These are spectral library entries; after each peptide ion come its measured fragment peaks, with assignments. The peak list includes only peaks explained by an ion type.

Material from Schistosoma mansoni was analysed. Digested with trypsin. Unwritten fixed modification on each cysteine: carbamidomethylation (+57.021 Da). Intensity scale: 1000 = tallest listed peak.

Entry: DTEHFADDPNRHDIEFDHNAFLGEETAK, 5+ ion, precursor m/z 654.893
> 249.098 [37] = internal EH-H2O
> 252.108 [25] = internal HN
> 267.109 [49] = internal EH
> 285.135 [24] = internal HF
> 319.198 [138] = y3
> 328.114 [25] = b3-H2O
> 430.230 [46] = y4-H2O
> 448.241 [98] = y4
> 455.189 [32] = a4
> 471.199 [43] = internal HFAD
> 483.185 [178] = b4
> 514.205 [28] = internal FDHN
> 577.283 [100] = y5
> 602.258 [71] = a5
> 620.290 [132] = internal PNRHD
> 630.252 [118] = b5
> 634.305 [1000] = y6
> 701.289 [81] = b6
> 747.388 [564] = y7
> 769.323 [26] = b19+++
> 816.315 [206] = b7
> 894.458 [375] = y8
> 913.332 [63] = b8-H2O
> 931.342 [665] = b8
> 965.497 [164] = y9
> 1027.932 [66] = b17++
> 1079.532 [49] = y10
> 1550.629 [76] = b13
Assignment confidence: confident, 99%

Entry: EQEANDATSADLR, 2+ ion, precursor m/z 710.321
> 102.055 [257] = a1
> 155.082 [53] = internal AT-H2O
> 173.092 [50] = internal AT
> 175.119 [211] = y1
> 240.098 [610] = b2-H2O
> 241.082 [222] = b2-NH3
> 258.109 [92] = b2
> 288.203 [1000] = y2
> 369.141 [338] = b3-H2O
> 403.232 [55] = y3
> 561.300 [315] = y5
> 662.348 [373] = y6
> 733.385 [710] = y7
> 848.412 [438] = y8
> 945.427 [101] = y9-NH3
> 962.452 [652] = y9
> 1033.483 [430] = y10
> 1162.528 [284] = y11
Assignment confidence: confident, 99%

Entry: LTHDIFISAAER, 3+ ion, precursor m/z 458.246
> 110.071 [115] = immonium H
> 120.081 [297] = immonium F
> 131.081 [84] = internal SA-CO
> 158.092 [47] = y1-NH3
> 159.077 [66] = internal SA
> 173.128 [17] = internal IS-CO
> 175.119 [289] = y1
> 201.087 [43] = internal AE
> 201.124 [106] = internal IS
> 229.118 [18] = internal DI
> 239.114 [36] = internal TH
> 253.093 [85] = internal HD
> 287.135 [35] = y2-NH3
> 304.162 [40] = y2
> 352.199 [33] = b3
> 354.140 [75] = internal THD
> 358.173 [55] = y3-NH3
> 366.177 [37] = internal HDI
> 375.199 [227] = y3
> 439.231 [15] = a4
> 446.236 [256] = y4
> 467.225 [303] = b4
> 513.245 [49] = internal HDIF
> 515.259 [45] = y5-H2O
> 533.268 [1000] = y5
> 552.314 [47] = a5
> 562.299 [34] = b5-H2O
> 580.309 [243] = b5
> 628.340 [17] = y6-H2O
> 646.352 [108] = y6
> 699.382 [44] = a6
> 709.366 [20] = b6-H2O
> 727.378 [211] = b6
Assignment confidence: confident, 99%

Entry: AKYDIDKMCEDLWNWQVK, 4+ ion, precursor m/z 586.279
> 182.129 [58] = b2-H2O
> 183.113 [115] = b2-NH3
> 200.139 [518] = b2
> 246.182 [266] = y2
> 356.229 [149] = y3-H2O
> 357.213 [317] = y3-NH3
> 363.204 [125] = b3
> 374.241 [152] = y3
> 405.108 [134] = internal CED
> 429.189 [309] = internal NWQ
> 478.231 [156] = b4
> 536.146 [65] = internal MCED
> 560.321 [639] = y4
> 591.313 [130] = b5
> 657.335 [263] = y5-NH3
> 674.363 [1000] = y5
> 706.342 [75] = b6
> 834.439 [64] = b7
> 843.413 [177] = y6-NH3
> 860.438 [302] = y6
Assignment confidence: confident, 99%

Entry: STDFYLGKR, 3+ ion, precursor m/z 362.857
> 84.081 [140] = immonium K-NH3
> 86.097 [853] = immonium L/I
> 88.040 [46] = immonium D
> 120.081 [671] = immonium F
> 136.076 [646] = immonium Y
> 158.092 [35] = y1-NH3
> 161.092 [202] = a2
> 171.076 [104] = b2-H2O
> 175.119 [391] = y1
> 186.124 [66] = internal GK
> 189.087 [163] = b2
> 199.071 [37] = internal TD-H2O
> 217.082 [93] = internal TD
> 235.108 [537] = internal DF-CO
> 263.103 [128] = internal DF
> 283.144 [126] = internal FY-CO
> 303.214 [24] = y2
> 304.113 [22] = b3
> 311.138 [52] = internal FY
> 318.695 [24] = y5++
> 343.209 [84] = y3-NH3
> 360.235 [588] = y3
> 426.166 [27] = internal DFY
> 456.294 [64] = y4-NH3
> 462.268 [44] = internal YLGK
> 473.319 [800] = y4
> 636.383 [1000] = y5
> 783.450 [257] = y6
> 898.478 [54] = y7
Assignment confidence: confident, 99%

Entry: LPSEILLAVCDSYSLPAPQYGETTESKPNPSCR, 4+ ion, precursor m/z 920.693
> 276.065 [168] = internal CD
> 314.135 [62] = internal PSE
> 345.087 [230] = internal CDS-H2O
> 363.097 [150] = internal CDS
> 389.182 [107] = internal PQY
> 394.208 [66] = internal PAPQ
> 427.218 [241] = b4
> 512.308 [63] = a5
> 519.234 [209] = y4
> 540.304 [272] = b5
> 557.270 [60] = internal PAPQY
> 575.245 [55] = internal PQYGE
> 633.277 [55] = y5
> 635.376 [71] = b6-H2O
> 653.386 [469] = b6
> 730.331 [1000] = y6
> 766.470 [304] = b7
> 837.509 [647] = b8
> 858.420 [67] = y7
> 936.574 [500] = b9
> 945.459 [328] = y8
> 1074.498 [94] = y9
> 1276.590 [237] = y11
> 1280.641 [78] = b12-H2O
> 1298.653 [77] = b12
> 1462.650 [442] = y13
> 1625.705 [285] = y14
> 2018.917 [353] = y18
Assignment confidence: confident, 99%